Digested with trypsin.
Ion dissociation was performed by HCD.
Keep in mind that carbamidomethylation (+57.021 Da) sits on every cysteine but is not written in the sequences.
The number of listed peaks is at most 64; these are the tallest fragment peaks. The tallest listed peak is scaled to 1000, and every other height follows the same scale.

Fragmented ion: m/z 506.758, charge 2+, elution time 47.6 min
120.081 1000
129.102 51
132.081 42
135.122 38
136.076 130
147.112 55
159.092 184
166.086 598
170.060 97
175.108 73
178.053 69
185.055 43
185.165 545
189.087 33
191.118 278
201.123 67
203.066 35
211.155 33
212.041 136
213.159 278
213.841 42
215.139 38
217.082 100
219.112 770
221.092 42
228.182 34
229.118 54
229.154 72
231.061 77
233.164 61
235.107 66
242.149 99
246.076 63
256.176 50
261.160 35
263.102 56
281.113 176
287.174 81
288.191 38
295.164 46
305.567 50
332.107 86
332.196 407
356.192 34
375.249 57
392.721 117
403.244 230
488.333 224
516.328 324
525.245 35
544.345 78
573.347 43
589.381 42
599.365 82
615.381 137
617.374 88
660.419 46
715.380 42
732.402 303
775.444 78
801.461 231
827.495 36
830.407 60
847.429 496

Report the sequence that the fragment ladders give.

The precursor m/z of 506.758 at charge 2+ translates to a neutral mass of 1011.501 Da.

b series from the N-terminal end, starting value H+ (1.007):
b2 256.176: +255.169 = perhaps R + V (order unknown)
b3 403.244: +147.068 = F
b4 516.328: +113.084 = L/I
b5 617.374: +101.046 = T
b6 732.402: +115.028 = D
b7 847.429: +115.027 = D
Step from the final b ion to the whole peptide (MH+ - H2O): 147.07 = F

The steps fix (255.169 Da)FLTDDF, where a mass stands for residues that they leave open. L stands for leucine or isoleucine, which have the same mass.

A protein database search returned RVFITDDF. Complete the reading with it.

255.169 Da is RV, whose residues add up to 255.170.
Calculated mass 1011.503 Da; observed 1011.501 Da.

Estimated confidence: near certain
Peak labels: F immonium = 120.081 | y1 = 166.086 | a2 = 228.182 | b2 = 256.176 | y2-H2O = 263.102 | y2 = 281.113 | internal TDD = 332.107 | a3 = 375.249 | b3 = 403.244 | a4 = 488.333 | b4 = 516.328 | a5 = 589.381 | b5-H2O = 599.365 | b5 = 617.374 | b6-NH3 = 715.380 | b6 = 732.402 | b7-NH3 = 830.407 | b7 = 847.429